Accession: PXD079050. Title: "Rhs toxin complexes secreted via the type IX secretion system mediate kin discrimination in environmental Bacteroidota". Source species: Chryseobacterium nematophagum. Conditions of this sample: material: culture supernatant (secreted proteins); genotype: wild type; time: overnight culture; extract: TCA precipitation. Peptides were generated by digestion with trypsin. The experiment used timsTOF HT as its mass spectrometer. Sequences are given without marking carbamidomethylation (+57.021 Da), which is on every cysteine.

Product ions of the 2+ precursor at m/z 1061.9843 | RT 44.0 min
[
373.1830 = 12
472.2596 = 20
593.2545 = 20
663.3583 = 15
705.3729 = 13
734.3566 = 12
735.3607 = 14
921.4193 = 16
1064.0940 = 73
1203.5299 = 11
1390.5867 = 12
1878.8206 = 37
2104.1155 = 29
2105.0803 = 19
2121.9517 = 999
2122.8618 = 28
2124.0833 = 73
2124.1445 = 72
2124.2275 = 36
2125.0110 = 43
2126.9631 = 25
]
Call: MIQVFDGEKGYFDQ(deam)MGQ(deam)K [85%]
Error: +7.2 ppm | Explained intensity: 7% | Bond coverage: 6 of 17 | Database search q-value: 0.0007 | Neutral mass: 2121.954 Da | Stretches of unproven order: M1-I2, F5-D6, G7-E8, K9-D13, Q14-K18
Peaks accounted for: 593.2545 y5 | 1203.5299 y10 | 1878.8206 y16 | 373.1830 b3 | 472.2596 b4 | 734.3566 b6